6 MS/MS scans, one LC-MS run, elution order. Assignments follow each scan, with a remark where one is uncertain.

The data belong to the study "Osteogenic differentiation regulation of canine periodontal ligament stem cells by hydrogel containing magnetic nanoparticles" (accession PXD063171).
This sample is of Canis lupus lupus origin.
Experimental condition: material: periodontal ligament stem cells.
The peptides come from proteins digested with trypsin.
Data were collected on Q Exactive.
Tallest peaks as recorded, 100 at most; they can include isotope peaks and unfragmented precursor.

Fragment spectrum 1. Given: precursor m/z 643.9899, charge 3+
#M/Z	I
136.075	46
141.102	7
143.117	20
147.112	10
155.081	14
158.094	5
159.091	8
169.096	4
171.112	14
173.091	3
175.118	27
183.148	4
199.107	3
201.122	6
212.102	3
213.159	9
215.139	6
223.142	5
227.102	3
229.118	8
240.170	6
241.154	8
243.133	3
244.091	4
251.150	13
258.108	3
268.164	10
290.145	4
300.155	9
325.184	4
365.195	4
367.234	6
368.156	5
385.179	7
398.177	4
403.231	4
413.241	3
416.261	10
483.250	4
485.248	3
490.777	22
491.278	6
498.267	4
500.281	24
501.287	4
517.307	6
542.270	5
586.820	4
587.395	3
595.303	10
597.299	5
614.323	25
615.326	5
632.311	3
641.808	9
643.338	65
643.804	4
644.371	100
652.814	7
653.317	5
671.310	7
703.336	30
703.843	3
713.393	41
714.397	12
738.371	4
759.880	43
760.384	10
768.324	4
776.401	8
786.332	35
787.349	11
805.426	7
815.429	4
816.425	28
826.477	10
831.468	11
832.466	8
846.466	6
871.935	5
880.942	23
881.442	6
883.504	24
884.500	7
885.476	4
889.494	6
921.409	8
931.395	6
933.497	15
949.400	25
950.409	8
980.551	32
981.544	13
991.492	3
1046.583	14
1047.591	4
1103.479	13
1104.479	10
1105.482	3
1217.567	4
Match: HLSFGEDYPGIVNPLDR isolated at M+1
Certainty: 0.99
Mods: none
Molecular formula: C87H129N23O27
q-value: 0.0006
Protein's organism: Canis lupus
Peak assignments: y(1) (175.118); y(2) (290.145); y(3) (403.231); y(4) (500.281); y(5) (614.323); y(6) (713.393); y(7) (826.477); y(8) (883.504); y(9) (980.551); y(9)^2+ (490.777); b(2) (251.150); b(4) (485.248); b(5) (542.270); b(6) (671.310); b(7) (786.332); b(8) (949.400); b(10) (1103.479); y(1)-NH3 (158.094); y(4)-NH3 (483.250); y(5)-NH3 (597.299); b(7)-H2O (768.324); b(8)-H2O (931.395); a(8) (921.409); GI-CO internal (143.117); PG internal (155.081); GI internal (171.112); LS internal (201.122); NP internal (212.102); IV internal (213.159); LD internal (229.118); PGI internal (268.164); NPL internal (325.184); PGIV internal (367.234); immonium Y (136.075); y(9)^2+ M+1 (491.278); y(4) M+1 (501.287); y(5) M+1 (615.326); y(6) M+1 (714.397); y(8) M+1 (884.500); b(8) M+1 (950.409); b(10) M+1 (1104.479); b(10) M+2 (1105.482)

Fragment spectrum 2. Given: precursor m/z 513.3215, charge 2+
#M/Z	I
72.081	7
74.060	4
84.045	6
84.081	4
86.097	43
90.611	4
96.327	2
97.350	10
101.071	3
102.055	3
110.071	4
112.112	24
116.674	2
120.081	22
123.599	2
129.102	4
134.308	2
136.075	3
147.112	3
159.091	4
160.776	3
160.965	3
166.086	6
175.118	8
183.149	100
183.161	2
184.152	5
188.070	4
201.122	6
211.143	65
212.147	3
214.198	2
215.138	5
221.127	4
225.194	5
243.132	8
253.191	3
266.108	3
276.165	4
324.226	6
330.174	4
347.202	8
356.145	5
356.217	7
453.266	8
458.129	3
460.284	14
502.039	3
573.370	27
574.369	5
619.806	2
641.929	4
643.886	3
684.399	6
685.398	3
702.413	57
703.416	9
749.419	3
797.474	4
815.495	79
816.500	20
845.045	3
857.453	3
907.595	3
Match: (+26.02)-ALIEILATR
Certainty: 0.80
Peak assignments: y(1) (175.118); y(2) (276.165); y(3) (347.202); y(4) (460.284); y(5) (573.370); y(6) (702.413); y(7) (815.495); b(2) (211.143); b(3) (324.226); b(4) (453.266); y(3)-NH3 (330.174); y(6)-H2O (684.399); a(2) (183.149); IE-CO internal (215.138); IE internal (243.132); LIE internal (356.217); immonium T (74.060); immonium E-H2O (84.045); immonium L/I (86.097); immonium E (102.055); a(2) M+1 (184.152); b(2) M+1 (212.147); y(5) M+1 (574.369); y(6)-H2O M+1 (685.398); y(6) M+1 (703.416); y(7) M+1 (816.500)

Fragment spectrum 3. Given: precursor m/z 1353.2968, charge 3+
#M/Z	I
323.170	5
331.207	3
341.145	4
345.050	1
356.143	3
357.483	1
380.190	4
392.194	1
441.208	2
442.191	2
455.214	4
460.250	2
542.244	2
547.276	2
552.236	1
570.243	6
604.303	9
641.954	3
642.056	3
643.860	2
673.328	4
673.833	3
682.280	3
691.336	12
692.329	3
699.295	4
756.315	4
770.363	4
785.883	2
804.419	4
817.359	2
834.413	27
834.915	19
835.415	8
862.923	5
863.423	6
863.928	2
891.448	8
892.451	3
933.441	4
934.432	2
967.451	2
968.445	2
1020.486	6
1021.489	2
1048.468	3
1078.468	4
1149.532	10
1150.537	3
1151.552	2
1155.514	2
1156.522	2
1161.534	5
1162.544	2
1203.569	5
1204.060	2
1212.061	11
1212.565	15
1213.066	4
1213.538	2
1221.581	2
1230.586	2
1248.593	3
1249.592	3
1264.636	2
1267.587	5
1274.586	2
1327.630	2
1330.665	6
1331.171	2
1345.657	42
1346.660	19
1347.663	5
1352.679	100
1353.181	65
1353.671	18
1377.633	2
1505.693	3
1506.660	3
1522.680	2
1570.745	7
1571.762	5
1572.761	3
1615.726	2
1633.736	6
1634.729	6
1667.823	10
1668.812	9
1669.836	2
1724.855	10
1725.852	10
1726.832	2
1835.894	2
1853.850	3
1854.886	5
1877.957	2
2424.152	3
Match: MLFSPEEVDLSQEQPQDTQEGPPQPVEESLSGSEVGR isolated at M+2
Certainty: 0.99
Mods: none
Molecular formula: C171H267N45O67S
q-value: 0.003
Peak assignments: y(3) (331.207); y(4) (460.250); y(5) (547.276); y(6) (604.303); y(7) (691.336); y(8) (804.419); y(9) (891.448); y(10) (1020.486); y(11) (1149.532); y(13) (1345.657); y(13)^2+ (673.328); y(15) (1570.745); y(15)^2+ (785.883); y(16) (1667.823); y(16)^2+ (834.413); y(17) (1724.855); y(17)^2+ (862.923); y(18) (1853.850); y(23)^2+ (1212.061); b(3) (392.194); b(8) (933.441); b(9) (1048.468); b(10) (1161.534); b(11) (1248.593); b(13) (1505.693); b(14) (1633.736); y(13)-H2O (1327.630); y(18)-H2O (1835.894); y(23)-NH3^2+ (1203.569); y(24)-NH3^2+ (1267.587); b(11)-H2O (1230.586); b(14)-H2O (1615.726); PPQ internal (323.170); PQD internal (341.145); PEE internal (356.143); GPPQ internal (380.190); PQDT internal (442.191); PEEV internal (455.214); PVEES internal (542.244); PEEVD internal (570.243); PQDTQE internal (699.295); y(13)^2+ M+1 (673.833); y(16)^2+ M+1 (834.915); y(16)^2+ M+2 (835.415); y(17)^2+ M+1 (863.423); y(17)^2+ M+2 (863.928); y(9) M+1 (892.451); y(10) M+1 (1021.489); y(11) M+1 (1150.537); b(10) M+1 (1162.544); y(23)-NH3^2+ M+1 (1204.060); y(23)^2+ M+1 (1212.565); y(23)^2+ M+2 (1213.066); b(11) M+1 (1249.592); y(13) M+1 (1346.660); y(13) M+2 (1347.663); b(14) M+1 (1634.729); y(17) M+1 (1725.852)

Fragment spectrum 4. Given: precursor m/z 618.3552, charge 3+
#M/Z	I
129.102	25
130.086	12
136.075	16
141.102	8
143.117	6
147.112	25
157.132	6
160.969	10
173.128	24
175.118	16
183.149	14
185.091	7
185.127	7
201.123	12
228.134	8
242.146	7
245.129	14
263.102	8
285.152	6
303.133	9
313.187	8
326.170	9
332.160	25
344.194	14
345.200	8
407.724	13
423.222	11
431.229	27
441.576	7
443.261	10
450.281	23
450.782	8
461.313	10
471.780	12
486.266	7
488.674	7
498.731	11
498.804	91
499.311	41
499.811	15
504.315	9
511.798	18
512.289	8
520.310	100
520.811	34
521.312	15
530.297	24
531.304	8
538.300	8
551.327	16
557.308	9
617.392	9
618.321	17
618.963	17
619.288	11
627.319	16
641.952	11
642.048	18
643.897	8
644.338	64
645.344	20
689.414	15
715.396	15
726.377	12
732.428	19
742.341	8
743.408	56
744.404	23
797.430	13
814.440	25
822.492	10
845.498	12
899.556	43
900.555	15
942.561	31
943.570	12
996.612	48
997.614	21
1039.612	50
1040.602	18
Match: SPFVVNVAPPLDLSK(+43.01)VK
Certainty: 0.90
Mods: carbamylation on K15
Molecular formula: C86H141N21O24
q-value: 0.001
Protein's organism: Canis lupus
Peak assignments: y(1) (147.112); y(4) (504.315); y(6) (732.428); y(7) (845.498); y(8) (942.561); y(8)^2+ (471.780); y(9) (1039.612); y(9)^2+ (520.310); b(2) (185.091); b(3) (332.160); b(4) (431.229); b(5) (530.297); b(6) (644.338); b(7) (743.408); b(8) (814.440); y(1)-H2O (129.102); y(1)-NH3 (130.086); y(6)-NH3 (715.396); y(9)-NH3^2+ (511.798); b(5)-H2O (512.289); b(6)-NH3 (627.319); b(7)-NH3 (726.377); LS-CO internal (173.128); LS internal (201.123); PF internal (245.129); VVN internal (313.187); PLD internal (326.170); PFV internal (344.194); PPLD internal (423.222); PFVV internal (443.261); PFVVN internal (557.308); PFV internal M+1 (345.200); y(9)^2+ M+1 (520.811); y(9)^2+ M+2 (521.312); b(5) M+1 (531.304); b(6) M+1 (645.344); b(7) M+1 (744.404); y(8) M+1 (943.570)

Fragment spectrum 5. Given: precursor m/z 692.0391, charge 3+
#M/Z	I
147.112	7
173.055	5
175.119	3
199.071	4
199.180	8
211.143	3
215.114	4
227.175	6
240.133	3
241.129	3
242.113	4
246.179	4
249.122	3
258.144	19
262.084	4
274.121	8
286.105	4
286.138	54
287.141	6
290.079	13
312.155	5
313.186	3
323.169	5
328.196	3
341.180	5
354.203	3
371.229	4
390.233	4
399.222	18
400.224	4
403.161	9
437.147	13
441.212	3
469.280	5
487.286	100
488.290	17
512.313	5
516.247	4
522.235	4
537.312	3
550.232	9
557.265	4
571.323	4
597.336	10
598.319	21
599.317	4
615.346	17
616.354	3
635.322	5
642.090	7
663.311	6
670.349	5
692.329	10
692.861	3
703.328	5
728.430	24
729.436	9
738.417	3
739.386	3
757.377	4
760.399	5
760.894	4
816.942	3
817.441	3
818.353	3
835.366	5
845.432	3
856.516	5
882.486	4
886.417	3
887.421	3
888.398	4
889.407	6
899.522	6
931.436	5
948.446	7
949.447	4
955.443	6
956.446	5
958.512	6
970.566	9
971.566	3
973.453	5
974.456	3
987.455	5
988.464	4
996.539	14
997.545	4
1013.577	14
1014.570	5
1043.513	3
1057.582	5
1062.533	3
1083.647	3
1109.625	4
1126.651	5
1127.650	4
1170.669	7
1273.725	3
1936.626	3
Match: DGIILC(+57.02)EFINK(+43.01)LQPGSVK
Certainty: 0.90
Mods: carbamidomethylation on C6 and carbamylation on K11
Molecular formula: C92H152N24O28S
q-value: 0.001
Protein's organism: Canis lupus
Peak assignments: y(1) (147.112); y(2) (246.179); y(4) (390.233); y(5) (487.286); y(6) (615.346); y(7) (728.430); y(8) (899.522); y(9) (1013.577); y(10) (1126.651); y(11) (1273.725); b(2) (173.055); b(3) (286.138); b(4) (399.222); b(5) (512.313); b(8) (948.446); y(5)-H2O (469.280); y(6)-H2O (597.336); y(6)-NH3 (598.319); y(9)-NH3 (996.539); y(10)-NH3 (1109.625); b(9)-H2O (1043.513); a(3) (258.144); a(4) (371.229); II-CO internal (199.180); II internal (227.175); PGS internal (242.113); C(+57.02)E-CO internal (262.084); LC(+57.02) internal (274.121); C(+57.02)E internal (290.079); PGSV internal (341.180); LC(+57.02)E internal (403.161); C(+57.02)EF internal (437.147); ILC(+57.02)E internal (516.247); LC(+57.02)EF internal (550.232); b(3) M+1 (287.141); b(4) M+1 (400.224); y(5) M+1 (488.290); y(6)-NH3 M+1 (599.317); y(6) M+1 (616.354); y(7) M+1 (729.436); b(8) M+1 (949.447); y(9)-NH3 M+1 (997.545); y(10) M+1 (1127.650)

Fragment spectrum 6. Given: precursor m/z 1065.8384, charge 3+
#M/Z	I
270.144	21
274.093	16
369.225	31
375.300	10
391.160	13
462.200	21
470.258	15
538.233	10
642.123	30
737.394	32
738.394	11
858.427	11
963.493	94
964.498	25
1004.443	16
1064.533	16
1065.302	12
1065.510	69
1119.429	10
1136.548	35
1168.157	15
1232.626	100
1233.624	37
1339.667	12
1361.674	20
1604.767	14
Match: DFQALENWMLQ(+0.98)TLNEEPATPEPAAEPPR
Certainty: 0.30
Other possibilities: DFQALENWMLQTLNEEPATPEPAAEPPR isolated at M+1 (confidence 0.25); DFQALENWMLQTLN(+0.98)EEPATPEPAAEPPR (confidence 0.20); DFQALEN(+0.98)WMLQTLNEEPATPEPAAEPPR (confidence 0.15)
The extra dalton could be deamidation or an isotope peak.
Peak assignments, taking the likeliest candidate: y(3) (369.225); y(7) (737.394); y(9) (963.493); y(12) (1232.626); y(13) (1361.674); y(15) (1604.767); b(3) (391.160); b(4) (462.200); b(8) (1004.443); PAT internal (270.144); y(7) M+1 (738.394); y(9) M+1 (964.498); y(12) M+1 (1233.624)